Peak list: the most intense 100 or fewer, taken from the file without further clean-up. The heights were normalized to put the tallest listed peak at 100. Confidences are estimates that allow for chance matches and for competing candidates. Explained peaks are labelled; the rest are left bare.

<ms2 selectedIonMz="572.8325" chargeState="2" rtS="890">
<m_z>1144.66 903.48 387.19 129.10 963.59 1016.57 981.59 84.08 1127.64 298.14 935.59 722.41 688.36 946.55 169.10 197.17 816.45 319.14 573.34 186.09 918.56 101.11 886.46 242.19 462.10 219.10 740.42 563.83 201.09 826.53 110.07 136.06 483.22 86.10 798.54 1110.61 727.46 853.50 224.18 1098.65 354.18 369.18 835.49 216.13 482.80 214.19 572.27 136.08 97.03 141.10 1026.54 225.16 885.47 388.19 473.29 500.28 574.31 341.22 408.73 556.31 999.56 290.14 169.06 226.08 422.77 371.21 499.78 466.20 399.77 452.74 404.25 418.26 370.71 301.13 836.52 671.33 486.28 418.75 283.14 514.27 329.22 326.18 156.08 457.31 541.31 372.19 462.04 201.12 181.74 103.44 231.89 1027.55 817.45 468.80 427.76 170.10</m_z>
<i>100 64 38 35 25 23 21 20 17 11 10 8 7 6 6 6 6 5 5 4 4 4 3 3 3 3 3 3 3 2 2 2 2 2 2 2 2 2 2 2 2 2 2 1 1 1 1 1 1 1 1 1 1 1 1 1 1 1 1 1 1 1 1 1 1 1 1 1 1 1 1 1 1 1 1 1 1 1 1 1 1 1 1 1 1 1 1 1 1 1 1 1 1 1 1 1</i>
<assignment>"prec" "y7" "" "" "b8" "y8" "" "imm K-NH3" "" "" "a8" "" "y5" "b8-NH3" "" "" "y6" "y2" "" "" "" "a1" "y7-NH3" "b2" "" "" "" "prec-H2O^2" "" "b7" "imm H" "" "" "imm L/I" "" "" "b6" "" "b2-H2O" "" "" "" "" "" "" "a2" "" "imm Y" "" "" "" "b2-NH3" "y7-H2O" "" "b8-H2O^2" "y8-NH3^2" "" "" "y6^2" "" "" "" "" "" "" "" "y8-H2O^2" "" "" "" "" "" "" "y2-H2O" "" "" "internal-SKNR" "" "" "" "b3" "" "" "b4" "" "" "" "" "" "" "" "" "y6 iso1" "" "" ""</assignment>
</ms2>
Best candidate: KISKNRVHY - secure
Formula: C51H85N17O13
Monoisotopic mass: 1143.6513 Da
Mass error: -0.7 ppm
Intensity explained: 59%
Source protein: PIN2/TERF1-interacting telomerase inhibitor 1 (PINX1, Q96BK5)
Protein positions: 118-126
Measured neutral mass: 1143.650 Da

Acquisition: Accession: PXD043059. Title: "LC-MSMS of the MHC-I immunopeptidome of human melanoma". Species sampled: Homo sapiens. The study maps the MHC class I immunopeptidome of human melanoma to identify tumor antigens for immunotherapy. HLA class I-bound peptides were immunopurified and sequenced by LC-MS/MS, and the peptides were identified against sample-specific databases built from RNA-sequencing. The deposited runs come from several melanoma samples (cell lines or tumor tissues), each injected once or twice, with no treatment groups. Sample details: extract: MHC class I immunoprecipitated peptides. Protease: none. Analysis was carried out on orbitrap.